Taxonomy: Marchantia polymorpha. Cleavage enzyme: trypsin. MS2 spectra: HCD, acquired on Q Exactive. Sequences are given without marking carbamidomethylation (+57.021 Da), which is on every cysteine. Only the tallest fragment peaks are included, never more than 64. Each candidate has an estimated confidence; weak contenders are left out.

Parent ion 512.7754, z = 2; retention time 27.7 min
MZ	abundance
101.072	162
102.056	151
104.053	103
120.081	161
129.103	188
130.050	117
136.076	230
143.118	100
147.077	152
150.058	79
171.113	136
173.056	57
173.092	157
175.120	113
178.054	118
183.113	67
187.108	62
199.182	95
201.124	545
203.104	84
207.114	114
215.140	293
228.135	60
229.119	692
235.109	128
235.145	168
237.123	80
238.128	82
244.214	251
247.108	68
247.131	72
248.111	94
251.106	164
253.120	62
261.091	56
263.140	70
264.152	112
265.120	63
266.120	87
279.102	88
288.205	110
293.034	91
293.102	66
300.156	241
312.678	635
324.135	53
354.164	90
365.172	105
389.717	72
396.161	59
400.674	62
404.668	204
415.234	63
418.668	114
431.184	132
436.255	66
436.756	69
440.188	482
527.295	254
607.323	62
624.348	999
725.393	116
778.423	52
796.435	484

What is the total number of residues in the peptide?
Number of residues: 10.

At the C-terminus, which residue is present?
Arginine (R)

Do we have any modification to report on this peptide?
No reportable modification.

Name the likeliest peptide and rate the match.
VEATPPSAPR
Confidence in the match: high

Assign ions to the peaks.
102.056: Imm-E, 173.092: int. AT, 175.120: y1, 201.124: a2, 229.119: b2, 264.152: y5^2+, 300.156: b3, 312.678: y6^2+, 389.717: y8-H2O^2+, 527.295: y5, 607.323: y6-NH3, 624.348: y6, 725.393: y7, 778.423: y8-H2O, 796.435: y8